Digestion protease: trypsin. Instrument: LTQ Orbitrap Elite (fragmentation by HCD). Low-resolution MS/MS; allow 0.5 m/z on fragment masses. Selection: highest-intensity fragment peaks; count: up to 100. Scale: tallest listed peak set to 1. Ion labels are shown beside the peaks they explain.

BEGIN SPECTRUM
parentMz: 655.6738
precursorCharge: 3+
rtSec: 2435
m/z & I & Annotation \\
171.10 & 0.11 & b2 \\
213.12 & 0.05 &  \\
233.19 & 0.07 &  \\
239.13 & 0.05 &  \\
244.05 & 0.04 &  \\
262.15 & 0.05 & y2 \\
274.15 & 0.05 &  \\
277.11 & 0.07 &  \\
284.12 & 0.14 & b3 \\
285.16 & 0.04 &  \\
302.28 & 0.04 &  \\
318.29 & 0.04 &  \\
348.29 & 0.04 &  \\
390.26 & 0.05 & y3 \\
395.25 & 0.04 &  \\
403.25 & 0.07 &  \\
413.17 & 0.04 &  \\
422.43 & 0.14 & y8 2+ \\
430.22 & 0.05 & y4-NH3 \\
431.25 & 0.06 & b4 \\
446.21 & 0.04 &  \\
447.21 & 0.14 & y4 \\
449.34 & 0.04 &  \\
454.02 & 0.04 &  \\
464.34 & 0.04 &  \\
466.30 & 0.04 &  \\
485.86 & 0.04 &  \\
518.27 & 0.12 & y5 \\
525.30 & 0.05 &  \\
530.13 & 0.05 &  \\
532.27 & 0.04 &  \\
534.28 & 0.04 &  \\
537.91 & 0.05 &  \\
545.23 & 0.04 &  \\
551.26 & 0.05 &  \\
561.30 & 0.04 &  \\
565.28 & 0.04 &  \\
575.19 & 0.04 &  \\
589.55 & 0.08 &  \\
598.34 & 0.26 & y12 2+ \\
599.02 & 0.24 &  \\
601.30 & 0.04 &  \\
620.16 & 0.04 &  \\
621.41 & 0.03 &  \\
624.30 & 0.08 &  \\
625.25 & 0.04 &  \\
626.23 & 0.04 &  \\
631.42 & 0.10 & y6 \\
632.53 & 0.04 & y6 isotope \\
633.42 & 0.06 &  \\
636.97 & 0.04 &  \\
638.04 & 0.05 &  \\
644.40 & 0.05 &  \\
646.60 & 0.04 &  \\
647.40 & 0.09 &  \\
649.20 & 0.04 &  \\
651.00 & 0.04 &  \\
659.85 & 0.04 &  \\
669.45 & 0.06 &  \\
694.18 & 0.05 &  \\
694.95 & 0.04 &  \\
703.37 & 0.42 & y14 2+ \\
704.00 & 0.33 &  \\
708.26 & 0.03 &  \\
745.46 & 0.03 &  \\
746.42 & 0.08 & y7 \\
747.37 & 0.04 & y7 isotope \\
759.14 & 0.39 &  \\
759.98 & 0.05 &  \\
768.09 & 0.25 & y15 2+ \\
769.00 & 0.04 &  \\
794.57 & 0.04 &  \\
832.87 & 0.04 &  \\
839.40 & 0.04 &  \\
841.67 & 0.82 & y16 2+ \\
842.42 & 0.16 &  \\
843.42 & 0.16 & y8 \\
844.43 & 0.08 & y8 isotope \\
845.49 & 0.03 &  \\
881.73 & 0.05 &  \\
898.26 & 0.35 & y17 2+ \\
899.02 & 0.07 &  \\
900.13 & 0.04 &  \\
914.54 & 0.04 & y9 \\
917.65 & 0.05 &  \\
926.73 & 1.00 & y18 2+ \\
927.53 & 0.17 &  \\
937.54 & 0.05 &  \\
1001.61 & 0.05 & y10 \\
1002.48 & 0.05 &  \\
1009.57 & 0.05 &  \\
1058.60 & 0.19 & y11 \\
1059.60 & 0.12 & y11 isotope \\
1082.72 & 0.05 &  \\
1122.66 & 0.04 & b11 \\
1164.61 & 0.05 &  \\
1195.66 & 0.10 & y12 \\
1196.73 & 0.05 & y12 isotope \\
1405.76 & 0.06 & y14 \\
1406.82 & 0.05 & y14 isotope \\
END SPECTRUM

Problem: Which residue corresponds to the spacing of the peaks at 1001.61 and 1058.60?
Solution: Difference 56.99, in line with glycine (G) (residue mass 57.02).

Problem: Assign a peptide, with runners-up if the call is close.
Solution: LGLFEPIHGSAPDIAGQDK
Confidence: confident, 99%

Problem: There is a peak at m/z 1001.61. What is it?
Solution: m/z 1001.61 is y10: the last 10 residues (SAPDIAGQDK), charge 1+.

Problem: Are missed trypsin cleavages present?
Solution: It has none.

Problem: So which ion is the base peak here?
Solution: mz=926.73; ion=y18 2+; description=the last 18 residues (GLFEPIHGSAPDIAGQDK), charge 2+

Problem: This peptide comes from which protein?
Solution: 3-isopropylmalate dehydrogenase (leuB, B8I4G2, Ruminiclostridium cellulolyticum), residues 273 to 291.